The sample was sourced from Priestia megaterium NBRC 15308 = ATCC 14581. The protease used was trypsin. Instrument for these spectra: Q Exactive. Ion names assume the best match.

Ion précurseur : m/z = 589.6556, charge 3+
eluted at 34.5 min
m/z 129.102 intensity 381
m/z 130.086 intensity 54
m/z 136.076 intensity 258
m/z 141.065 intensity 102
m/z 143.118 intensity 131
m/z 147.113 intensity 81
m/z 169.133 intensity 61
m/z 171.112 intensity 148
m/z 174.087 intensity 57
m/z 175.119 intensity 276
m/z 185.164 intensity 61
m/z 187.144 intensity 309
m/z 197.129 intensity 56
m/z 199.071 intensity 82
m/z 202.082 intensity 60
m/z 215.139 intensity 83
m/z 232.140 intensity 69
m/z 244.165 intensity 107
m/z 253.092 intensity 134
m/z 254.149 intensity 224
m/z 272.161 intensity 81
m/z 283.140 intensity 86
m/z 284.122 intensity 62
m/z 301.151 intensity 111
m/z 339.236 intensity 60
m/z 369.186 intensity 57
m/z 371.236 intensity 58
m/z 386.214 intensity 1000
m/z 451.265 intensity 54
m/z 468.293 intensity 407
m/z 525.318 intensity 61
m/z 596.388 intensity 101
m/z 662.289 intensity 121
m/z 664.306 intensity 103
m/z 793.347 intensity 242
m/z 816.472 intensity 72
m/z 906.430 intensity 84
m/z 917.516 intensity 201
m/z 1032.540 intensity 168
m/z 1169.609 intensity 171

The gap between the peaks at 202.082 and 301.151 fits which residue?
Spacing 99.069 -> valine (V), residue mass 99.068.

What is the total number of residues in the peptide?
Number of residues: 16.

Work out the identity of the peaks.
| m/z | ion |
|---|---|
| 468.293 | y(4) |
| 175.119 | y(1) |
| 136.076 | immonium Y |
| 917.516 | y(8) |
| 1169.609 | y(10) |
| 1032.540 | y(9) |
| 301.151 | b(3) |
| 596.388 | y(5) |
| 283.140 | b(3)-H2O |
| 816.472 | y(7) |
| 284.122 | b(3)-NH3 |
| 202.082 | b(2) |
| 371.236 | y(3) |
| 174.087 | a(2) |
| 451.265 | y(4)-NH3 |

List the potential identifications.
NSVLALHDTGYKPPVR
Probability: 99%
Close rivals: none close